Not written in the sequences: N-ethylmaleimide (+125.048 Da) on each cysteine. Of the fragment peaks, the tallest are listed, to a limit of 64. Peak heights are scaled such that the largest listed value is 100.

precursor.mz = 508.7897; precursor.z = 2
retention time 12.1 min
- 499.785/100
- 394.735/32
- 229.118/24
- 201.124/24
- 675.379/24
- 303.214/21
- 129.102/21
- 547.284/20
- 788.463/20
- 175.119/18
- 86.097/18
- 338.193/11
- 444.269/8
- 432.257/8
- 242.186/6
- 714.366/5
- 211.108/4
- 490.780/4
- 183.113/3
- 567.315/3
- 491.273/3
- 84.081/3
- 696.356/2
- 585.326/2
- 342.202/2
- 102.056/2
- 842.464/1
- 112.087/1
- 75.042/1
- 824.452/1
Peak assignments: 84.081 -> Imm-K-17 | 86.097 -> Imm-L/I | 102.056 -> Imm-E | 112.087 -> Imm-R-17 | 129.102 -> y1-18 | 201.124 -> a2 | 211.108 -> b2-18 | 229.118 -> b2 | 303.214 -> y2 | 338.193 -> y5(2+) | 342.202 -> b3 | 394.735 -> y6(2+) | 432.257 -> y3 | 499.785 -> prec-18(2+) | 567.315 -> b5-18 | 585.326 -> b5 | 675.379 -> y5 | 696.356 -> b6-18 | 714.366 -> b6 | 788.463 -> y6
Interpretation: VELDKERK
Confidence in the match: leaning
Other contenders: VELKDERK, doubtful
The order of two neighbouring residues is in doubt.
Measured neutral mass: 1015.565 Da

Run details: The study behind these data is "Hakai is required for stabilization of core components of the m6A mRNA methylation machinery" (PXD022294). Sampled organism(s): Drosophila melanogaster. Conditions of this sample: strain: S2R+; material: cells; genotype: control knockdown (lacZ dsRNA). Cleaved with trypsin. Instrument = Q Exactive Plus; fragmentation = HCD.